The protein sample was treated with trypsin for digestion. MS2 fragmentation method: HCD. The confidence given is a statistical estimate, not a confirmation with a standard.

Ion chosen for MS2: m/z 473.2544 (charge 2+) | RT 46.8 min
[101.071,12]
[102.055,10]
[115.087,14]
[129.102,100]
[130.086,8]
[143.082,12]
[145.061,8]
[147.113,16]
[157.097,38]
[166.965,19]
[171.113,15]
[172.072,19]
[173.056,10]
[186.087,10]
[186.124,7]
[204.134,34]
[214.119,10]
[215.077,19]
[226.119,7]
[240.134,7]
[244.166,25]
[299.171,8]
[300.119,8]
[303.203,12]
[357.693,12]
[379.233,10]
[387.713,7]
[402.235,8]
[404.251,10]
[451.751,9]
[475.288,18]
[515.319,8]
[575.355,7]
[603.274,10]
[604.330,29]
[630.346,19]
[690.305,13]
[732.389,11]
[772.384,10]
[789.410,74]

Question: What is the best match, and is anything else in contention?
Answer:
- [+43.0058]-LGQEATVGK	99%

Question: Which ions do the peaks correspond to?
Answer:
- a1, 129.10
- y8, 789.41
- b1, 157.10
- y2, 204.13
- y6, 604.33
- y5, 475.29
- y1, 147.11
- Imm-Q, 101.07
- y3, 303.20
- y7-H2O^2, 357.69
- y7, 732.39
- y4, 404.25
- b2, 214.12
- y8-NH3, 772.38
- Imm-E, 102.06
- int. GQ, 186.09
- y1-NH3, 130.09
- a2, 186.12

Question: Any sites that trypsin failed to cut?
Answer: Missed sites: 0.

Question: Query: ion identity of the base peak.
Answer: m/z 129.102 represents a1, namely the first residue (L), charge 1+, minus CO.